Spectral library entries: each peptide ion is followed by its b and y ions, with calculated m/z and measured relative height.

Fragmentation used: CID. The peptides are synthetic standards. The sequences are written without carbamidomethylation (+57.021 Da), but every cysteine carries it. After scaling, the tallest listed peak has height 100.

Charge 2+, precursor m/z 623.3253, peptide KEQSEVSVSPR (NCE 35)
258.14, 10 (b2); 272.17, 11 (y2); 273.16, 2 (y5++); 351.18, 12 (b6++); 359.20, 52 (y3);
386.20, 5 (b3); 387.21, 1 (y7++); 444.23, 1 (b8++); 458.27, 16 (y4); 473.24, 3 (b4);
545.30, 89 (y5); 559.28, 2 (y10++); 602.28, 20 (b5); 644.37, 77 (y6); 701.35, 22 (b6);
773.42, 31 (y7); 788.38, 9 (b7); 860.45, 82 (y8); 887.45, 24 (b8); 974.48, 15 (b9);
988.51, 88 (y9); 1071.53, 2 (b10); 1117.55, 100 (y10)

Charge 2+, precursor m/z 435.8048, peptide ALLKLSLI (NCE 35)
132.10, 8 (y1); 185.13, 34 (b2); 245.19, 6 (y2); 298.21, 9 (b3); 332.22, 2 (y3);
343.74, 4 (y6++); 370.26, 4 (b7++); 400.29, 3 (y7++); 426.31, 7 (b4); 445.30, 4 (y4);
539.39, 4 (b5); 573.40, 18 (y5); 626.42, 7 (b6); 686.48, 100 (y6); 739.51, 56 (b7)

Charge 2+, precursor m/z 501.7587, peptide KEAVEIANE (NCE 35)
148.06, 8 (y1); 258.14, 6 (b2); 262.10, 33 (y2); 329.18, 7 (b3); 333.14, 35 (y3);
335.69, 1 (b6++); 371.21, 11 (b7++); 428.25, 81 (b4); 446.22, 34 (y4); 557.29, 53 (b5);
575.27, 38 (y5); 670.38, 100 (b6); 674.34, 5 (y6); 741.41, 86 (b7); 745.37, 3 (y7);
855.46, 48 (b8); 874.42, 2 (y8)

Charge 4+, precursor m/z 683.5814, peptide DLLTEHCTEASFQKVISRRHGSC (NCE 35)
229.12, 21 (b2); 342.20, 7 (b3); 521.27, 14 (y13+++); 536.28, 14 (y9++); 544.95, 36 (y14+++);
585.76, 7 (b10++); 600.32, 7 (y10++); 616.26, 7 (y5); 629.27, 14 (b11++); 653.99, 7 (b17+++);
664.35, 29 (y11++); 674.99, 14 (y17+++); 720.68, 100 (y18+++); 737.89, 36 (y12++); 758.05, 36 (b19+++);
763.69, 64 (y19+++); 781.40, 64 (y13++); 816.92, 79 (y14++); 822.75, 7 (b21+++); 872.76, 7 (y22+++);
881.44, 29 (y15++); 931.97, 29 (y16++); 1011.98, 36 (y17++); 1099.47, 7 (b9)

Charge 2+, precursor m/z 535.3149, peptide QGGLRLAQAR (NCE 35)
175.12, 39 (y1); 186.09, 19 (b2); 243.11, 6 (b3); 246.16, 14 (y2); 313.19, 3 (b6++);
348.71, 8 (b7++); 356.19, 11 (b4); 357.72, 14 (y6++); 374.21, 28 (y3); 412.74, 11 (b8++);
414.26, 14 (y7++); 442.77, 19 (y8++); 445.25, 72 (y4); 448.26, 11 (b9++); 471.29, 19 (y9++);
512.29, 36 (b5); 558.34, 100 (y5); 625.38, 14 (b6); 696.42, 19 (b7); 714.44, 19 (y6);
824.47, 31 (b8); 827.52, 3 (y7); 884.54, 11 (y8); 895.51, 81 (b9)

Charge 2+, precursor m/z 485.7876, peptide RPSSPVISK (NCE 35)
147.11, 4 (y1); 234.14, 37 (y2); 254.16, 4 (b2); 263.14, 2 (b5++); 347.23, 15 (y3);
369.22, 4 (b7++); 407.74, 2 (y8++); 412.73, 8 (b8++); 428.23, 4 (b4); 543.35, 3 (y5);
624.35, 55 (b6); 717.41, 2 (y7); 737.43, 100 (b7); 814.47, 14 (y8); 824.46, 33 (b8)

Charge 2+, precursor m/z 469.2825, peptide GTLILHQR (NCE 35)
159.08, 2 (b2); 175.12, 5 (y1); 272.16, 18 (b3); 277.16, 5 (y4++); 303.18, 30 (y2);
333.71, 21 (y5++); 385.24, 23 (b4); 390.25, 51 (y6++); 440.24, 78 (y3); 440.77, 13 (y7++);
498.33, 8 (b5); 553.32, 100 (y4); 635.39, 23 (b6); 666.40, 40 (y5); 763.45, 9 (b7);
779.49, 9 (y6)

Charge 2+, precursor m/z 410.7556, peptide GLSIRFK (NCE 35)
147.11, 3 (y1); 171.11, 17 (b2); 258.14, 7 (b3); 294.18, 5 (y2); 325.70, 66 (y5++);
382.24, 14 (y6++); 450.28, 15 (y3); 527.33, 8 (b5); 563.37, 23 (y4); 650.40, 100 (y5);
674.40, 9 (b6)